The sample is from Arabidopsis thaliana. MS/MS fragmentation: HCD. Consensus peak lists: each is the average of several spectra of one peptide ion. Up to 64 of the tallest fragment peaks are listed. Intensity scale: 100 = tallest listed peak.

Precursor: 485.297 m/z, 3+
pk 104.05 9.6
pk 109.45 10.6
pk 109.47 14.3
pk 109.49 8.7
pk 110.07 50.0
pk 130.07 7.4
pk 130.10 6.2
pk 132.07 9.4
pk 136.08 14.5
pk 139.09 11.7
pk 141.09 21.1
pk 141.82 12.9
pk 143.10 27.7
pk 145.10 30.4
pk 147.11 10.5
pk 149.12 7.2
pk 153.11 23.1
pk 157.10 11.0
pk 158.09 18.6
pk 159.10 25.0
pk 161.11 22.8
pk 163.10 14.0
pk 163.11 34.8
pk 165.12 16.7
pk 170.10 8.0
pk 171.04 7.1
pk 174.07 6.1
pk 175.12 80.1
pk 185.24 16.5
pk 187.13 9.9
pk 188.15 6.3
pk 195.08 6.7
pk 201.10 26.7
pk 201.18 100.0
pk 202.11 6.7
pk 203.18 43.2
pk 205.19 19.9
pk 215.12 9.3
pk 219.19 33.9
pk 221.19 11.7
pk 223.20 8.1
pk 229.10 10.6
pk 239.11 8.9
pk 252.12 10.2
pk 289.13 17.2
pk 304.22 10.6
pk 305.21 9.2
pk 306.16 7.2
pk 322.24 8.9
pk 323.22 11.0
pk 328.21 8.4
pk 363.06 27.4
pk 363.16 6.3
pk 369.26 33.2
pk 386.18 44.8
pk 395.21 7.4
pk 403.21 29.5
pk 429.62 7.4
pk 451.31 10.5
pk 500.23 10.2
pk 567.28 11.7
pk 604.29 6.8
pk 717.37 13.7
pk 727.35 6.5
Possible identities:
* (itraq8)-K(itraq8)LSNPMR: 0.99
Molecular formula: C49[13C]14H112N18[15N]2O16S | Monoisotopic mass: 1452.8696 Da | Intensity explained: 25% | Bond coverage: 5 of 6 | Stretches of unproven order: S3-N4
Fragment assignments: 175.12 y1, 386.18 y3-NH3, 369.26 b1²⁺, 403.21 y3, 158.09 y1-NH3, 289.13 y2-NH3, 717.37 y6, 500.23 y4-NH3, 104.05 imm(M), 305.21 tag ion, 306.16 y2, 604.29 y5, 202.11 y3²⁺